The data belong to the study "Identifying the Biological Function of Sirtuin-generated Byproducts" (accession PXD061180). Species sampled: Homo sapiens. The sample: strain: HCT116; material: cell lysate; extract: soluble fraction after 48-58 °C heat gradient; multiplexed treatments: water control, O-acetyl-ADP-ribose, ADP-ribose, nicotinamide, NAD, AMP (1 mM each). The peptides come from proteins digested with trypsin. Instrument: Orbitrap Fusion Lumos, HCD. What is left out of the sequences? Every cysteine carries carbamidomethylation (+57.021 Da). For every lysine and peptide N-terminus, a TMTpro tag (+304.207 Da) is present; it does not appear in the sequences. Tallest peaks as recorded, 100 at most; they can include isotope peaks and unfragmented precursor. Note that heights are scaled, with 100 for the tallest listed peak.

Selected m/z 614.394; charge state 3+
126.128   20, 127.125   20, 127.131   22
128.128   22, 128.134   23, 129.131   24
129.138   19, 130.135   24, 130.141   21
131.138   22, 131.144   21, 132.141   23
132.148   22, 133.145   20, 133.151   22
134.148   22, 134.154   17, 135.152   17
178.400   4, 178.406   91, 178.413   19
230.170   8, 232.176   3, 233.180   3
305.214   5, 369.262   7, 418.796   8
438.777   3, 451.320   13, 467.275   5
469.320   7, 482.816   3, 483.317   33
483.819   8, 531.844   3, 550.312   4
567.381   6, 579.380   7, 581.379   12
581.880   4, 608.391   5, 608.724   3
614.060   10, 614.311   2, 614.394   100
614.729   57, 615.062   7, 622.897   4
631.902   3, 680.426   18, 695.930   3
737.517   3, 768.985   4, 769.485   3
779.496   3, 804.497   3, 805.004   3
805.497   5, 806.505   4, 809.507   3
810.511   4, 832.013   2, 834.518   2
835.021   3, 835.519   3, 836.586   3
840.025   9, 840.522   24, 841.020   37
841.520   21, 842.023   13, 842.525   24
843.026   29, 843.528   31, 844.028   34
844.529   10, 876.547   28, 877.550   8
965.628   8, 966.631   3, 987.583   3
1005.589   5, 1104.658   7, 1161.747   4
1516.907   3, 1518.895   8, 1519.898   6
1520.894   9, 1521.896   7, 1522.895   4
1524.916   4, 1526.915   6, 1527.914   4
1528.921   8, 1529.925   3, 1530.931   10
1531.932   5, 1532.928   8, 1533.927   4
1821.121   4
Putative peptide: KVEPVTQK
Match probability: 99%
Chemical formula: C65[13C]21H148N14[15N]6O22
Explained intensity: 59%
Bond coverage: 7 of 7
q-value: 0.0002
Source protein: Band 4.1-like protein 2 (EPB41L2, O43491)
Protein's organism: Homo sapiens
Stretches of unproven order: none
Assigned peaks: reporter ion = 126.128; reporter ion = 127.125; reporter ion = 127.131; reporter ion = 128.128; reporter ion = 128.134; reporter ion = 129.131; reporter ion = 129.138; reporter ion = 130.135; reporter ion = 130.141; reporter ion = 131.138; reporter ion = 131.144; reporter ion = 132.141; reporter ion = 132.148; reporter ion = 133.145; reporter ion = 133.151; reporter ion = 134.148; reporter ion = 134.154; reporter ion = 135.152; whole tag = 305.214; b(1)++ = 369.262; b(2)++ = 418.796; y(5)++ = 438.777; y(1)+ = 451.320; b(3)++ = 483.317; b(3)++ isotope = 483.819; b(4)++ = 531.844; y(2)+ = 579.380; b(5)++ = 581.379; b(5)++ isotope = 581.880; precursor-H2O+++ = 608.391; precursor-H2O+++ isotope = 608.724; precursor+++ = 614.394; precursor+++ isotope = 614.729; precursor+++ 2nd isotope = 615.062; b(6)-H2O++ = 622.897; b(6)++ = 631.902; y(3)+ = 680.426; b(7)++ = 695.930; b(1)+ = 737.517; y(4)+ = 779.496; b(2)+ = 836.586; y(5)+ = 876.547; y(5)+ isotope = 877.550; b(3)+ = 965.628; b(3)+ isotope = 966.631; y(6)-H2O+ = 987.583; y(6)+ = 1005.589; y(7)+ = 1104.658; b(5)+ = 1161.747